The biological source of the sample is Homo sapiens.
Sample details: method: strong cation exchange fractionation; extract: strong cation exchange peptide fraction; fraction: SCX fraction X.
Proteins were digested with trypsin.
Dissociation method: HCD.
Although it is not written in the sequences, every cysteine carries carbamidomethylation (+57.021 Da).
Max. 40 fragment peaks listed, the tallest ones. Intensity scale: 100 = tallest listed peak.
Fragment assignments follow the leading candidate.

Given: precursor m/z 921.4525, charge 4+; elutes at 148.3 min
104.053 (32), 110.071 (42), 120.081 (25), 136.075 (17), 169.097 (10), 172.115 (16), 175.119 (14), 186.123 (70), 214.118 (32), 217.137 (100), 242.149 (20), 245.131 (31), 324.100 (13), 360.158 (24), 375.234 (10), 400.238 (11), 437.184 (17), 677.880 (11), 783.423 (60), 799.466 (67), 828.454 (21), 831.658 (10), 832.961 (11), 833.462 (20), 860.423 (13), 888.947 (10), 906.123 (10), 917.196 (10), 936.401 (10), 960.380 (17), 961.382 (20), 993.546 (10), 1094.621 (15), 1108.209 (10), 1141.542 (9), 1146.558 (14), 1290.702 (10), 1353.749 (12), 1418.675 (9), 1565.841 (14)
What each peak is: 104.053: M immonium; 110.071: H immonium; 120.081: F immonium; 136.075: Y immonium; 175.119: y1; 217.137: a2; 245.131: b2; 360.158: b3; 375.234: y3; 400.238: y7++; 677.880: y12++; 783.423: y14++; 799.466: y7; 832.961: y15++; 833.462: y15++ isotope; 906.123: y24+++; 993.546: y9; 1108.209: y30+++; 1146.558: y31+++; 1565.841: y14
Best match: MLDSGADYLHLDVMDGHFVPNITFGHPVVESLR with an M+1 precursor [0.90]
Chemical formula: C165H249N43O49S2; Monoisotopic mass: 3680.7756 Da; Bonds covered: 10 of 32; Precursor neutral mass: 3681.781 Da (M+1 peak)